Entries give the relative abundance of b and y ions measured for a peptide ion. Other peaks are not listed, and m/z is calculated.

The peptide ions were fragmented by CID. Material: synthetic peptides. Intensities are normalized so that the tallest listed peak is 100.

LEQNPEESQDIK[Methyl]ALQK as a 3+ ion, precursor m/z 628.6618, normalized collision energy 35
243.1339[10] "b2"
357.7473[3] "y6++"
371.1925[3] "b3"
485.2354[7] "b4"
522.8060[6] "y9++"
587.3273[3] "y10++"
651.8486[2] "y11++"
700.3750[47] "y12++"
748.8650[2] "b13++"
757.3965[42] "y13++"
821.4258[100] "y14++"
869.4363[1] "b15++"
885.9471[9] "y15++"

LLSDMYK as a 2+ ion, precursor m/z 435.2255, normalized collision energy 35
227.1754[27] "b2"
314.2074[1] "b3"
556.2435[2] "y4"
643.2756[100] "y5"
756.3597[7] "y6"

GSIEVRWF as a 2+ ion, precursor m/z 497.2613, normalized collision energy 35
166.0863[31] "y1"
258.1448[7] "b3"
321.6821[3] "b6++"
352.1656[26] "y2"
368.6925[10] "y5++"
387.1874[29] "b4"
414.7218[39] "b7++"
425.2345[84] "y6++"
468.7505[20] "y7++"
486.2558[28] "b5"
508.2667[50] "y3"
607.3351[83] "y4"
642.3569[39] "b6"
736.3777[100] "y5"
828.4363[66] "b7"
849.4617[9] "y6"

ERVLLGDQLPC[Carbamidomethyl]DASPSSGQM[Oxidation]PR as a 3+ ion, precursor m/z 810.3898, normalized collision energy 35
272.1717[2] "y2"
286.1510[1] "b2"
385.2194[2] "b3"
389.6793[2] "y7++"
419.2071[2] "y3"
438.2056[20] "y8++"
456.2509[4] "b8++"
481.7216[4] "y9++"
498.3035[7] "b4"
512.7929[5] "b9++"
517.2402[2] "y10++"
547.2657[5] "y4"
561.3193[3] "b10++"
574.7537[2] "y11++"
604.2872[10] "y5"
611.3875[7] "b5"
641.3347[4] "b11++"
654.7690[3] "y12++"
668.4090[5] "b6"
691.3192[10] "y6"
698.8481[11] "b12++"
703.2953[82] "y13++"
734.3666[20] "b13++"
759.8374[9] "y14++"
778.3512[100] "y7"
783.4359[19] "b7"
823.8667[2] "y15++"
826.4091[2] "b15++"
869.9250[6] "b16++"
875.4040[57] "y8"
881.3802[2] "y16++"
909.8909[6] "y17++"
911.4945[9] "b8"
913.4411[8] "b17++"
941.9518[5] "b18++"
962.4360[25] "y9"
966.4329[6] "y18++"
1005.9811[4] "b19++"
1022.9750[3] "y19++"
1024.5786[39] "b9"
1033.4731[7] "y10"
1072.5092[3] "y20++"
1079.4988[11] "b20++"
1121.6313[2] "b10"
1128.0251[3] "b21++"
1148.5001[4] "y11"
1150.5597[3] "y21++"
1281.6620[1] "b11"
1308.5308[2] "y12"
1396.6890[1] "b12"
1405.5835[11] "y13"
1467.7261[2] "b13"
1554.7581[6] "b14"

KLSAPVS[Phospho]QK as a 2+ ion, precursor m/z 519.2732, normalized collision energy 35
242.1863[50] "b2"
271.1227[1] "y4++"
275.1714[15] "y2"
298.6920[1] "b6++"
319.6491[2] "y5++"
329.2183[15] "b3"
355.1677[5] "y6++"
382.1911[5] "b7++"
398.6837[3] "y7++"
400.2554[54] "b4"
442.1697[23] "y3"
446.2204[7] "b8++"
455.2257[49] "y8++"
497.3082[11] "b5"
541.2382[10] "y4"
596.3766[32] "b6"
638.2909[63] "y5"
709.3280[32] "y6"
763.3750[4] "b7"
796.3600[100] "y7"
891.4335[12] "b8"
909.4442[81] "y8"

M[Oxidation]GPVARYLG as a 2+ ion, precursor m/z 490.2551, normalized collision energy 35
189.1234[3] "y2"
205.0641[4] "b2"
352.1867[1] "y3"
388.2267[22] "y7++"
396.1971[11] "b7++"
401.1853[6] "b4"
416.7374[3] "y8++"
452.7391[100] "b8++"
472.2224[12] "b5"
508.2878[10] "y4"
579.3250[20] "y5"
628.3235[6] "b6"
678.3933[4] "y6"
775.4461[21] "y7"
791.3868[10] "b7"
832.4676[5] "y8"

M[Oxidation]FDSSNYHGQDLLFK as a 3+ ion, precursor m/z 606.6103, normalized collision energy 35
294.1812[2] "y2"
295.1111[7] "b2"
407.2653[1] "y3"
410.1380[4] "b3"
479.2613[5] "y8++"
497.1701[2] "b4"
499.6873[2] "b8++"
520.3494[7] "y4"
528.1980[1] "b9++"
560.7929[8] "y9++"
584.2021[2] "b5"
617.8144[8] "y10++"
649.7408[2] "b11++"
661.3304[14] "y11++"
698.2450[2] "b6"
704.8464[42] "y12++"
706.2828[7] "b12++"
762.3599[100] "y13++"
763.4349[11] "y6"
820.4564[7] "y7"
835.8941[24] "y14++"
861.3083[4] "b7"
957.5153[1] "y8"

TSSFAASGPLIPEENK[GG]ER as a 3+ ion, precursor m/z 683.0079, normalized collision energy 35
304.1616[3] "y2"
395.1961[3] "y5++"
423.1874[4] "b4"
459.7174[2] "y6++"
494.2245[8] "b5"
508.2438[88] "y7++"
546.2994[2] "y3"
564.7858[5] "y8++"
565.2617[13] "b6"
621.3279[1] "y9++"
652.2937[10] "b7"
660.3423[3] "y4"
669.8542[17] "y10++"
698.3650[73] "y11++"
709.3151[2] "b8"
741.8810[50] "y12++"
777.3995[100] "y13++"
789.3849[3] "y5"
812.9181[57] "y14++"
886.4523[38] "y15++"
918.4276[1] "y6"
919.4520[8] "b10"
929.9683[33] "y16++"
973.4843[2] "y17++"
1015.4803[60] "y7"
1032.5360[15] "b11"
1128.5643[1] "y8"

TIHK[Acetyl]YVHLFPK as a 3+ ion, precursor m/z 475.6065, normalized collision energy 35
215.1390[4] "b2"
244.1656[3] "y2"
321.1921[2] "y5++"
352.1979[4] "b3"
391.2340[2] "y3"
392.7213[1] "b6++"
452.2580[2] "y7++"
461.2507[8] "b7++"
504.3181[4] "y4"
517.7927[5] "b8++"
537.3107[15] "y8++"
591.3269[7] "b9++"
605.8402[100] "y9++"
639.8533[3] "b10++"
641.3770[2] "y5"
662.3823[1] "y10++"
685.3668[1] "b5"
903.5087[2] "y7"

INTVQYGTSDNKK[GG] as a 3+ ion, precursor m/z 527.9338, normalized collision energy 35
228.1343[19] "b2"
252.1505[4] "y3++"
261.1557[4] "y1"
309.6639[1] "y4++"
329.1819[8] "b3"
353.1799[13] "y5++"
389.2507[3] "y2"
403.7038[8] "y6++"
428.2504[3] "b4"
432.2145[10] "y7++"
503.2936[21] "y3"
513.7462[12] "y8++"
556.3090[7] "b5"
577.7755[16] "y9++"
618.3206[24] "y4"
627.3097[18] "y10++"
661.3228[1] "b12++"
677.8335[100] "y11++"
705.3526[18] "y5"
719.3723[3] "b6"
734.8550[27] "y12++"
776.3937[3] "b7"
806.4003[5] "y6"
863.4218[3] "y7"
877.4414[2] "b8"
1026.4851[1] "y8"